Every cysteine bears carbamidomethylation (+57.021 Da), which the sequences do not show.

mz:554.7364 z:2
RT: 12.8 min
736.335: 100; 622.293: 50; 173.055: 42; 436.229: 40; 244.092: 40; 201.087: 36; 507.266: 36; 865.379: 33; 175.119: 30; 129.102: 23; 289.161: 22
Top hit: GDAENDAFNR 99%
PTMs: none
Formula: C44H65N15O19
Mass error: +0.1 ppm
Order taken from the database: G1-D2
Fragment ions:
736.335: 100 = y6; 622.293: 50 = y5; 173.055: 42 = b2; 436.229: 40 = y3; 244.092: 40 = b3; 201.087: 36 = int AE; 507.266: 36 = y4; 865.379: 33 = y7; 175.119: 30 = y1; 129.102: 23 = unknown; 289.161: 22 = y2

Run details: Sample details: material: biological traces on historical clothing; extract: SDS-PAGE single band, trypsin digest. For digestion, trypsin was used. The instrument used was Orbitrap Astral.